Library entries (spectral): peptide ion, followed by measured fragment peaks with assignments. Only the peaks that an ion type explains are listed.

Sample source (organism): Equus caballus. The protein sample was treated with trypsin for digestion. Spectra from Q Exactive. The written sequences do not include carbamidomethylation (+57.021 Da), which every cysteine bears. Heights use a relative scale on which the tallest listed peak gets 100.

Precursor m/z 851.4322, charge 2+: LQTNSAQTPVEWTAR
101.071: 10 <Q immonium>; 112.087: 10 <R-NH3 immonium>; 175.119: 27 <y1>
216.098: 15 <internal-TN>; 225.124: 32 <b2-NH3>; 230.114: 18 <internal-QT>
242.150: 60 <b2>; 246.156: 10 <y2>; 285.120: 15 <internal-TNS-H2O>
303.130: 18 <internal-TNS>; 325.187: 10 <b3-H2O>; 326.171: 16 <b3-NH3>
343.198: 13 <b3>; 347.203: 17 <y3>; 533.284: 37 <y4>
662.326: 21 <y5>; 858.448: 100 <y7>; 959.496: 45 <y8>
1070.532: 15 <y9-NH3>; 1087.554: 50 <y9>; 1158.592: 34 <y10>
1245.626: 34 <y11>; 1359.667: 25 <y12>; 1443.689: 11 <y13-NH3>
1460.717: 44 <y13>
Estimated probability: 0.99

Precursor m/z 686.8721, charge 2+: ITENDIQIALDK
101.071: 23 <Q immonium>; 102.056: 25 <E immonium>; 129.103: 100 <y1-H2O>
130.086: 18 <y1-NH3>; 147.113: 30 <y1>; 187.144: 86 <a2>
197.129: 28 <b2-H2O>; 215.139: 27 <b2>; 262.140: 38 <y2>
341.110: 7 <internal-END-H2O>; 343.161: 12 <internal-NDI>; 357.177: 8 <internal-DIQ>
359.120: 13 <internal-END>; 375.224: 23 <y3>; 446.262: 30 <y4>
460.167: 10 <internal-TEND>; 559.346: 20 <y5>; 670.377: 11 <y6-NH3>
800.487: 11 <y7>; 1029.560: 14 <y9>; 1158.600: 13 <y10>
Estimated probability: 0.99

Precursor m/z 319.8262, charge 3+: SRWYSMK
101.108: 3 <K immonium>; 104.053: 12 <M immonium>; 112.087: 6 <R-NH3 immonium>
129.102: 81 <y1-H2O>; 130.086: 56 <y1-NH3>; 136.076: 100 <Y immonium>
147.113: 73 <y1>; 159.092: 49 <W immonium>; 191.085: 19 <internal-SM-CO>
219.080: 4 <internal-SM>; 226.130: 3 <b2-H2O>; 227.114: 74 <b2-NH3>
244.141: 57 <b2>; 251.103: 3 <internal-YS>; 278.153: 16 <y2>
343.187: 4 <internal-RW>; 365.186: 29 <y3>; 402.225: 10 <a3>
430.220: 11 <b3>; 528.249: 3 <y4>; 565.290: 3 <a4>
593.283: 4 <b4>
Estimated probability: 0.99

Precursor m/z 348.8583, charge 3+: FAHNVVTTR
110.072: 81 <H immonium>; 112.087: 7 <R-NH3 immonium>; 120.081: 100 <F immonium>
158.093: 13 <y1-NH3>; 173.128: 4 <internal-VT-CO>; 175.108: 6 <internal-TT-CO>
175.119: 46 <y1>; 181.108: 6 <internal-AH-CO>; 191.118: 3 <a2>
201.123: 4 <internal-VT>; 203.103: 8 <internal-TT>; 209.103: 21 <internal-AH>
224.114: 4 <internal-HN-CO>; 252.109: 19 <internal-HN>; 259.140: 9 <y2-NH3>
276.167: 13 <y2>; 323.147: 8 <internal-AHN>; 356.172: 21 <b3>
377.215: 61 <y3>; 442.219: 5 <a4>; 470.215: 20 <b4>
476.283: 14 <y4>; 541.288: 6 <a5>; 569.283: 7 <b5>
575.353: 4 <y5>; 689.394: 11 <y6>
Estimated probability: 0.99

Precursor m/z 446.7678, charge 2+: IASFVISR
112.087: 8 <R-NH3 immonium>; 120.081: 67 <F immonium>; 157.134: 77 <a2>
158.093: 17 <y1-NH3>; 175.119: 56 <y1>; 185.129: 51 <b2>
245.125: 23 <y2-NH3>; 254.150: 10 <b3-H2O>; 262.151: 14 <y2>
272.161: 16 <b3>; 288.135: 9 <internal-ASF-H2O>; 300.192: 59 <internal-VIS>
306.145: 8 <internal-ASF>; 334.177: 22 <internal-SFV>; 358.209: 10 <y3-NH3>
375.235: 29 <y3>; 405.214: 8 <internal-ASFV>; 474.304: 40 <y4>
621.373: 17 <y5>; 708.405: 100 <y6>; 761.431: 13 <y7-H2O>
779.442: 68 <y7>
Estimated probability: 0.99